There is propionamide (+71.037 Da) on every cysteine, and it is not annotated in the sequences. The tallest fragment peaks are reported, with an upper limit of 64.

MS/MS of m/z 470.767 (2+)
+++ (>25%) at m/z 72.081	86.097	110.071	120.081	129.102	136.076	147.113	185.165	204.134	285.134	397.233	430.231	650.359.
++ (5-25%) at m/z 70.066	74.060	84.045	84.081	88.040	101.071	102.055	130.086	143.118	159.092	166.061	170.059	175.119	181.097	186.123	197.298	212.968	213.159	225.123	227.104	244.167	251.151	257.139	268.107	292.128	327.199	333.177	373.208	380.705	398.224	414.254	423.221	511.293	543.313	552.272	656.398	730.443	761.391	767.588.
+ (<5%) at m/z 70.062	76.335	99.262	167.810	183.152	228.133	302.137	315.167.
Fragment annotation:
  86.10 imm. L/I
  285.13 b2
  129.10 y1-H2O
  430.23 y4
  110.07 imm. H
  204.13 y2
  397.23 y7++
  120.08 imm. F
  147.11 y1
  70.07 imm. P
  84.08 imm. K-NH3
  656.40 y6
  130.09 y1-NH3
  543.31 y5
  257.14 a2
  102.06 imm. E
  251.15 internal HI
  84.05 imm. E-H2O
  333.18 y3
  227.10 internal PE
  186.12 y2-H2O
  315.17 y3-H2O
Best match: FHIIPEGK
Match probability: 0.99
Modifications: none | Backbone bonds with an ion: 7 of 7 | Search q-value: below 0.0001 | Measured neutral mass: 939.519 Da | Order not fixed by the main ion series: none

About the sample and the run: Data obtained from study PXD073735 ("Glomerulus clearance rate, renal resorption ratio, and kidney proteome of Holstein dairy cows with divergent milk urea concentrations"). The sample was obtained from Bos taurus. The protein sample was treated with trypsin for digestion. Recorded on Q Exactive HF.